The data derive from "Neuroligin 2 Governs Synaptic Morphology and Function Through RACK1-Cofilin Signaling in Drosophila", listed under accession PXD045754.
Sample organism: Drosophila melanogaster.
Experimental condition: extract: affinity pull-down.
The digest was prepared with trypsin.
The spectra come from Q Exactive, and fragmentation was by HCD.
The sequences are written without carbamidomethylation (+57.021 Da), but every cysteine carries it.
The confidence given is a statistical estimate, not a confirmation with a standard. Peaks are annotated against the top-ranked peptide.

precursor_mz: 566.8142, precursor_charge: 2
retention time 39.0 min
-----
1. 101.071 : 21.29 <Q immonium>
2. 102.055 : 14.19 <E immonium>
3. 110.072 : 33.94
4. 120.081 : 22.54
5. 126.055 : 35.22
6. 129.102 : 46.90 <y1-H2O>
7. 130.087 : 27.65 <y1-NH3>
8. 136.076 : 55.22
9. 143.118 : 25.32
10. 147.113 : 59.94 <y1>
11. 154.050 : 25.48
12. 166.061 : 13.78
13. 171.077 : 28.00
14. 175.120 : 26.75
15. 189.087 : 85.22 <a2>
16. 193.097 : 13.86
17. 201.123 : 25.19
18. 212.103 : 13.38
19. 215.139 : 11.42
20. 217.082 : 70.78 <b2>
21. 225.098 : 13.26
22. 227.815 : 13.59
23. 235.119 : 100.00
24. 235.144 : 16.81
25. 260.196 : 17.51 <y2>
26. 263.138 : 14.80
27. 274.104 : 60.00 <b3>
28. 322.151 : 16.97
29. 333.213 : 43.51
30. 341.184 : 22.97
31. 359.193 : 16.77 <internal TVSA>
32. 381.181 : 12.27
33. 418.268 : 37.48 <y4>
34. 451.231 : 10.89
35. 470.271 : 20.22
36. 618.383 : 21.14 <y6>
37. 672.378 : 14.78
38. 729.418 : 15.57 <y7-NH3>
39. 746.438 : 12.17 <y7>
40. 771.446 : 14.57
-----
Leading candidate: SEGLQTVSALK (firm)
PTMs: none
Calculated mass: 1131.6136 Da
Intensity explained: 44%
Cleavages seen: 7 of 10
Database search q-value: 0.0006
From protein: Cullin-2 (Cul2, Q9V9R2)
Protein positions: 334-344